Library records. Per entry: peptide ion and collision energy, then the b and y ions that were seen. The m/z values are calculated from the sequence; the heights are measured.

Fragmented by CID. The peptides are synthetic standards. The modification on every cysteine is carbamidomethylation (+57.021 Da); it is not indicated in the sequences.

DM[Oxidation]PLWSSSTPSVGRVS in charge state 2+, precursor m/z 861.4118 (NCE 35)
1517.71=0.01 [b14]
1459.75=0.16 [y14]
1362.70=0.02 [y13]
1361.60=0.01 [b13]
1304.58=0.12 [b12]
1249.62=0.31 [y12]
1205.51=0.02 [b11]
1118.48=0.01 [b10]
1063.54=0.57 [y11]
1021.43=0.19 [b9]
976.51=0.16 [y10]
920.38=0.06 [b8]
889.47=0.11 [y9]
833.35=0.10 [b7]
808.89=0.36 [b15(2+)]
803.90=0.05 [y15(2+)]
802.44=0.14 [y8]
759.36=0.12 [b14(2+)]
746.32=0.08 [b6]
730.38=1.00 [y14(2+)]
701.39=0.78 [y7]
659.29=0.27 [b5]
625.31=0.01 [y12(2+)]
604.34=0.02 [y6]
532.27=0.01 [y11(2+)]
517.31=0.05 [y5]
488.76=0.01 [y10(2+)]
473.21=0.15 [b4]
445.24=0.04 [y9(2+)]
418.24=0.22 [y4]
361.22=0.01 [y3]
360.12=0.01 [b3]
263.07=0.03 [b2]

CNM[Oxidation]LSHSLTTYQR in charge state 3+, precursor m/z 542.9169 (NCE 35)
1205.63=0.01 [y10]
1161.50=0.01 [b10]
1092.54=0.01 [y9]
1060.46=0.01 [b9]
1005.51=0.01 [y8]
959.41=0.05 [b8]
868.45=0.21 [y7]
846.32=0.04 [b7]
781.42=0.18 [y6]
759.29=0.05 [b6]
733.86=0.12 [y12(2+)]
726.82=0.26 [b12(2+)]
676.84=0.48 [y11(2+)]
668.34=0.98 [y5]
622.23=0.05 [b5]
603.32=0.18 [y10(2+)]
581.26=0.08 [b10(2+)]
567.29=0.43 [y4]
535.20=0.15 [b4]
530.73=1.00 [b9(2+)]
503.26=0.32 [y8(2+)]
480.21=0.42 [b8(2+)]
466.24=0.62 [y3]
423.67=0.44 [b7(2+)]
422.12=0.14 [b3]
380.15=0.18 [b6(2+)]
334.67=0.12 [y5(2+)]
303.18=0.10 [y2]
284.15=0.06 [y4(2+)]
275.08=0.13 [b2]
233.62=0.01 [y3(2+)]
175.12=0.13 [y1]
152.09=0.01 [y2(2+)]

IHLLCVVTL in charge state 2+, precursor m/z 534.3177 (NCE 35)
954.54=0.01 [y8]
936.53=0.15 [b8]
835.49=0.95 [b7]
817.49=0.02 [y7]
736.42=0.22 [b6]
704.40=0.02 [y6]
637.35=0.07 [b5]
591.32=0.06 [y5]
477.32=0.11 [b4]
468.77=1.00 [b8(2+)]
431.29=0.07 [y4]
418.25=0.12 [b7(2+)]
368.71=0.03 [b6(2+)]
364.23=0.02 [b3]
332.22=0.11 [y3]
319.18=0.01 [b5(2+)]
251.15=0.03 [b2]
233.15=0.52 [y2]

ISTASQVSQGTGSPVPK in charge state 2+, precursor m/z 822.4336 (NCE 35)
1530.78=0.01 [y16]
1497.75=0.01 [b16]
1443.74=0.02 [y15]
1400.70=0.39 [b15]
1342.70=0.05 [y14]
1301.63=0.01 [b14]
1271.66=0.27 [y13]
1204.58=0.10 [b13]
1184.63=0.19 [y12]
1117.55=0.04 [b12]
1060.53=0.05 [b11]
1056.57=0.52 [y11]
959.48=0.05 [b10]
957.50=1.00 [y10]
902.46=0.07 [b9]
870.47=0.13 [y9]
774.40=0.04 [b8]
765.89=0.07 [y16(2+)]
742.41=0.32 [y8]
722.38=0.19 [y15(2+)]
687.37=0.15 [b7]
685.39=0.09 [y7]
671.85=0.05 [y14(2+)]
636.33=0.03 [y13(2+)]
592.82=0.01 [y12(2+)]
588.30=0.04 [b6]
584.34=0.17 [y6]
527.32=0.09 [y5]
479.25=0.01 [y10(2+)]
460.24=0.02 [b5]
440.29=0.15 [y4]
373.21=0.02 [b4]
343.23=0.01 [y3]
302.17=0.01 [b3]
244.17=0.13 [y2]

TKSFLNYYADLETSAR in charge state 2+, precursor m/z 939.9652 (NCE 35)
1704.81=0.02 [b15]
1649.78=0.46 [y14]
1633.77=0.03 [b14]
1562.75=0.20 [y13]
1546.74=0.03 [b13]
1445.69=0.09 [b12]
1415.68=0.31 [y12]
1316.65=0.06 [b11]
1302.60=0.81 [y11]
1203.57=0.29 [b10]
1188.55=0.64 [y10]
1088.54=0.11 [b9]
1025.49=1.00 [y9]
1017.50=0.14 [b8]
889.44=0.09 [y15(2+)]
862.43=0.54 [y8]
854.44=0.19 [b7]
852.91=0.01 [b15(2+)]
825.39=0.01 [y14(2+)]
791.39=0.34 [y7]
723.35=0.01 [b12(2+)]
708.34=0.01 [y12(2+)]
691.38=0.08 [b6]
676.36=0.57 [y6]
651.80=0.01 [y11(2+)]
602.29=0.01 [b10(2+)]
577.33=0.13 [b5]
563.28=0.14 [y5]
513.25=0.01 [y9(2+)]
509.26=0.01 [b8(2+)]
464.25=0.04 [b4]
434.24=0.16 [y4]
431.72=0.01 [y8(2+)]
333.19=0.02 [y3]
317.18=0.02 [b3]

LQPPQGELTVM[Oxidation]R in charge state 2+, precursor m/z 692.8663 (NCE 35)
1210.61=0.01 [b11]
1143.58=0.08 [y10]
1063.58=0.01 [b10]
1046.53=0.01 [y9]
964.51=0.01 [b9]
949.48=0.01 [y8]
863.46=0.01 [b8]
821.42=0.01 [y7]
764.40=0.01 [y6]
750.38=0.01 [b7]
636.32=0.01 [y11(2+)]
635.35=0.01 [y5]
621.34=0.01 [b6]
572.29=1.00 [y10(2+)]
564.31=0.01 [b5]
523.77=0.01 [y9(2+)]
522.27=0.01 [y4]
475.24=0.01 [y8(2+)]
436.26=0.01 [b4]
421.22=0.01 [y3]
411.21=0.01 [y7(2+)]
339.20=0.01 [b3]
322.15=0.01 [y2]
242.15=0.01 [b2]